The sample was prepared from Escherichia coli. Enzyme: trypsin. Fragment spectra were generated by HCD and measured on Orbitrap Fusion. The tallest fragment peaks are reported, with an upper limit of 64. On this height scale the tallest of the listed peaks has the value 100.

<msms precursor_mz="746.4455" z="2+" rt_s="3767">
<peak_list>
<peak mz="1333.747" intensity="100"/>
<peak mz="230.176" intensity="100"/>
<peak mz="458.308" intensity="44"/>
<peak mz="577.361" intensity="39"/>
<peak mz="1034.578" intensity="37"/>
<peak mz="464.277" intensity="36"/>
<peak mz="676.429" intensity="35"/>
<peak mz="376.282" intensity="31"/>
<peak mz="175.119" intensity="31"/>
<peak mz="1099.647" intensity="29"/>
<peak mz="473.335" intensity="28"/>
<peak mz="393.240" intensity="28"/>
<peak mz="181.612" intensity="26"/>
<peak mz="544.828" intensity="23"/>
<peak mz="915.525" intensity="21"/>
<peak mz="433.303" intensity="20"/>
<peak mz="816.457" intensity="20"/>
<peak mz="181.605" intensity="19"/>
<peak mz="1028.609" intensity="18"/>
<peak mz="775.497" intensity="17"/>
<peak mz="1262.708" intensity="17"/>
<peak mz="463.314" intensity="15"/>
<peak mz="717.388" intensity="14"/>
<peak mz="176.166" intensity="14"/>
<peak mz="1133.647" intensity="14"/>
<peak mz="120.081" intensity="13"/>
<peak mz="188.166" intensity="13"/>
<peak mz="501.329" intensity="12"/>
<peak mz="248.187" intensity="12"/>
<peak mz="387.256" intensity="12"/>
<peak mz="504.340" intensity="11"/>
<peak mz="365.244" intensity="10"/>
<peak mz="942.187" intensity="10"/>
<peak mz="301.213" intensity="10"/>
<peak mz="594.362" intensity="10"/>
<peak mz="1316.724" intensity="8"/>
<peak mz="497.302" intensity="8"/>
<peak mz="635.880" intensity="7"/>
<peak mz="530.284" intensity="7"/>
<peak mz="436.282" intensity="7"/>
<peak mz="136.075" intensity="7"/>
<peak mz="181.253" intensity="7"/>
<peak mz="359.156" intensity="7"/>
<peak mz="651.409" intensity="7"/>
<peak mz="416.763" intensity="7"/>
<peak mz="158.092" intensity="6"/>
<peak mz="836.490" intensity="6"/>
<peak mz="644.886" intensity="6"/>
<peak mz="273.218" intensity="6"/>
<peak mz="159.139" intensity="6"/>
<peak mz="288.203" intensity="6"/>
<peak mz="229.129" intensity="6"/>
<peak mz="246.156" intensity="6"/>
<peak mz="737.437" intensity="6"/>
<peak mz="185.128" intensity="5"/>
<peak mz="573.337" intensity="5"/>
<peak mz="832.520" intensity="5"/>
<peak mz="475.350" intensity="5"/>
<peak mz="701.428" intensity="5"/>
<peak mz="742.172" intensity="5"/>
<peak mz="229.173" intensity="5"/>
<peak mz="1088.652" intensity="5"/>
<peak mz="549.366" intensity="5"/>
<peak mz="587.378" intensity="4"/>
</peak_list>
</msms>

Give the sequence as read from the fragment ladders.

The neutral mass is 1490.876 Da for the 2+ precursor at m/z 746.4455.

Reading the y ions from the C-terminus, with water plus a proton (19.018) as the start:
y1 175.119: +156.101 = R
y2 246.156: +71.037 = A
y4 458.308: +212.152 = a gap (could be L/I + V, in either order)
y5 573.337: +115.029 = D
y7 717.388: +144.051 = a gap (could be G + S, in either order)
y8 816.457: +99.069 = V
y9 915.525: +99.068 = V
y10 1028.609: +113.084 = L/I
y11 1099.647: +71.038 = A
Step from the last y ion to MH+: 392.24 = Y with the terminal +229.16

Stepping through the b ions from the N-terminus, beginning from a proton (1.007):
b1 393.240: +392.233 = Y with the terminal +229.16
b2 464.277: +71.037 = A
b3 577.361: +113.084 = L/I
b4 676.429: +99.068 = V
b5 775.497: +99.068 = V
b6 832.520: +57.023 = G
b8 1034.578: +202.058 = a gap (could be A + M, or D + S, in either order)
b9 1133.647: +99.069 = V
Beyond the last b ion, up to the whole peptide (MH+, less water): 340.23 = a gap, not read here

From b 832.520, y 573.337 and the neutral mass: 87.03 = S
From b 1133.647, y 246.156 and the neutral mass: 113.09 = L/I

Matched peptide: (tmt)-YALVVGSDVLAR. Calculated mass: 1490.866 Da. Caveat: nothing in these steps tells L from I.

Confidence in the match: 99%
Ion assignments:
458.308  y4
577.361  b3
1034.578  b8
464.277  b2
676.429  b4
175.119  y1
1099.647  y11
393.240  b1
915.525  y9
816.457  y8
1028.609  y10
775.497  b5
717.388  y7
1133.647  b9
365.244  a1
436.282  a2
136.075  imm(Y)
359.156  internal VGSD
158.092  y1-NH3
229.129  y2-NH3
246.156  y2
737.437  precursor-H2O++
185.128  internal AL
573.337  y5
832.520  b6
549.366  a3